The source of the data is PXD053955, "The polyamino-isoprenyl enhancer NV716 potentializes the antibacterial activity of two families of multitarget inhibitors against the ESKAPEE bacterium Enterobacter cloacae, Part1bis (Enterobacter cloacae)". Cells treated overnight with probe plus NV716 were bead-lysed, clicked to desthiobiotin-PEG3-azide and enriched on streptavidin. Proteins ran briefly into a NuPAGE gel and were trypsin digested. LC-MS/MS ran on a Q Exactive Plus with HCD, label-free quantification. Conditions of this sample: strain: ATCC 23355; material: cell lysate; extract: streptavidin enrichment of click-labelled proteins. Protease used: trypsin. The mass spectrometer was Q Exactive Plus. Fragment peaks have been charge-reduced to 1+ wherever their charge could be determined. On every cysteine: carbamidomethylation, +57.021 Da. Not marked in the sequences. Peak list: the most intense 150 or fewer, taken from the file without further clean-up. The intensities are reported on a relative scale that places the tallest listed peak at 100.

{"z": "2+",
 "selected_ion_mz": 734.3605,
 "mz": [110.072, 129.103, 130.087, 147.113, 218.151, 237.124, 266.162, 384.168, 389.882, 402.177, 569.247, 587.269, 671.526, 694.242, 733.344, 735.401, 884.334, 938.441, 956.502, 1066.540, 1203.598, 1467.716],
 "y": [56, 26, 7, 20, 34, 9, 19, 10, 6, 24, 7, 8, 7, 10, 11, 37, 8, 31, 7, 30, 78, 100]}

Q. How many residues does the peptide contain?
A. Peptide length = 12 residues.

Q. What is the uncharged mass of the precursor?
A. The m/z less the proton mass (1.00728), all multiplied by 2, is 1466.706 Da.

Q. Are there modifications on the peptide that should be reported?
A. No, none.

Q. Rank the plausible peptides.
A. TYHKESDEFIAK
P(correct): 0.99
Close rivals: nothing close

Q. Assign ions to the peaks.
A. y1 147.11, y2 218.15, y8 938.44, y9 1066.54, y10 1203.60, b3 402.18, b9++ 569.25, y1-H2O 129.10, y1-NH3 130.09, b3-H2O 384.17, a2 237.12, precursor 1467.72, int HK 266.16, imm H 110.07

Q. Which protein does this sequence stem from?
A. Triosephosphate isomerase (tpiA, Q9Z6B9), residues 100 to 111.

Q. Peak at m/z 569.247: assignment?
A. m/z: 569.247 | Ion: b9++ | Description: the first 9 residues (TYHKESDEF), charge 2+